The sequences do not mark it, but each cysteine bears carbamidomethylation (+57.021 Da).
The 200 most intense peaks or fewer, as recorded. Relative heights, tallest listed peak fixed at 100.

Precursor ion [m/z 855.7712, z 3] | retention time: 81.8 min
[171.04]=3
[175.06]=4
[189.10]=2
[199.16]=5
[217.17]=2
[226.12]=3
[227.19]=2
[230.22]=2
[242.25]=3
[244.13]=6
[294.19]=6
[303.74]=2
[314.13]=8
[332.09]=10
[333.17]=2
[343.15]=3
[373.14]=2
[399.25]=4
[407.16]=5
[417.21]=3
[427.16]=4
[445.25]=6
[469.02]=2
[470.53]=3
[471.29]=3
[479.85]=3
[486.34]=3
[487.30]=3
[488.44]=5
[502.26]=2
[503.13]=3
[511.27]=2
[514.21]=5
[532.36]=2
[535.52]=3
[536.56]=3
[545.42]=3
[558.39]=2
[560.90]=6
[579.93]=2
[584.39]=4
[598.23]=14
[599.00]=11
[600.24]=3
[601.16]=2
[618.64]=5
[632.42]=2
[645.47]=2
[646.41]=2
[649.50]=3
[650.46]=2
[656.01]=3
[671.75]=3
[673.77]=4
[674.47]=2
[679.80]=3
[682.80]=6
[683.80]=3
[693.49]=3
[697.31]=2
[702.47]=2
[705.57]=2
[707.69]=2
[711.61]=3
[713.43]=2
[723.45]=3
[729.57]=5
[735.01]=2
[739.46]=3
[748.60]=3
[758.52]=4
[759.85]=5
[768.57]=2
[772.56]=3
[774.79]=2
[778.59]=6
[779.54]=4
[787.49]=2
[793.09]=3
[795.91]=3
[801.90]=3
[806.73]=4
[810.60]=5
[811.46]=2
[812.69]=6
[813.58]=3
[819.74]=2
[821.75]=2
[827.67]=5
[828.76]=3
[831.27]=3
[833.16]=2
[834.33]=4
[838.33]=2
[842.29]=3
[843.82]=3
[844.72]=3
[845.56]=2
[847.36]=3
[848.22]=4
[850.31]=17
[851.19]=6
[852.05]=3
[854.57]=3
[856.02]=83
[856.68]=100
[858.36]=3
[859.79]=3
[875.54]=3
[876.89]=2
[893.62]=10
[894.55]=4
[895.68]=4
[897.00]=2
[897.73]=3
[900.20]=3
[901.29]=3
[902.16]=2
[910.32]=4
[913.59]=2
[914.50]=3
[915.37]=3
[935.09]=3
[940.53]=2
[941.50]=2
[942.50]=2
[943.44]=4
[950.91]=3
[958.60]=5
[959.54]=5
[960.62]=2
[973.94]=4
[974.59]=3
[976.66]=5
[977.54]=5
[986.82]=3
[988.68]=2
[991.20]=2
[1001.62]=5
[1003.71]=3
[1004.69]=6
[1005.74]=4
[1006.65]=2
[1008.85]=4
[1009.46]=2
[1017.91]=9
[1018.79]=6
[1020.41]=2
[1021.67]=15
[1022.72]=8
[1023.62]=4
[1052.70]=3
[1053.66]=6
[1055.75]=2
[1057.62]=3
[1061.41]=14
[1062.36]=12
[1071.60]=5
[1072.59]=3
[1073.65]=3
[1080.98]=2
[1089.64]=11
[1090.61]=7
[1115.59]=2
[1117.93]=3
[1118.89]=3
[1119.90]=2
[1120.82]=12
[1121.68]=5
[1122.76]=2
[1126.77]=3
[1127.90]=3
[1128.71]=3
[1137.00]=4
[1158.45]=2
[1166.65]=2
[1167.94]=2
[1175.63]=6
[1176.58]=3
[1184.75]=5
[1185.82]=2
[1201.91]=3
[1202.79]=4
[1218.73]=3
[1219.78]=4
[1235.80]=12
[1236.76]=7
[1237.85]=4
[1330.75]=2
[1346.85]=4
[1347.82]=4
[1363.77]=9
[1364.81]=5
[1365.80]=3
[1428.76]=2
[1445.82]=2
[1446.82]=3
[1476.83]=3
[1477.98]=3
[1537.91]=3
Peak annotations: 199.16: b2-H2O, 217.17: b2, 294.19: y2, 332.09: b3, 445.25: b4, 532.36: b5, 535.52: y4, 560.90: y9++, 649.50: y5, 682.80: y11++, 723.45: b13++, 778.59: y6, 779.54: y6 13C, 859.79: y14++, 875.54: y7-H2O, 893.62: y7, 910.32: y15++, 958.60: b9-H2O, 976.66: b9, 1017.91: y17++, 1021.67: y8, 1022.72: y8 13C, 1061.41: y18++, 1089.64: b10, 1090.61: b10 13C, 1117.93: y19++, 1120.82: y9, 1121.68: y9 13C, 1202.79: b11, 1235.80: y10, 1236.76: y10 13C, 1330.75: b12, 1363.77: y11, 1364.81: y11 13C, 1445.82: b13, 1476.83: y12, 1477.98: y12 13C
Shortlist:
#1 ESDLSSKTQLLQDVQDENKLFK, 0.99
Chemical formula: C110H181N29O41
Bonds covered: 17 of 21
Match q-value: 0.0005
Source protein: Kinectin (KTN1, Q86UP2)
Position in protein: 953-974
Taxon: Homo sapiens
Precursor neutral mass: 2564.292 Da
Stretches of unproven order: E1-S2, S6-K7, K19-L20, F21-K22

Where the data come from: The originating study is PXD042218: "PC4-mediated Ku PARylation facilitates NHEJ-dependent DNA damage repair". The sample was taken from Homo sapiens. The sample: strain: Huh7; material: cell lysate; treatment: immunoprecipitation with anti-PC4 antibody; extract: anti-PC4 immunoprecipitate. Proteolysis: trypsin. Instrument used: Orbitrap Fusion. Fragmentation used: HCD. Fragment m/z values are accurate only to about 0.5.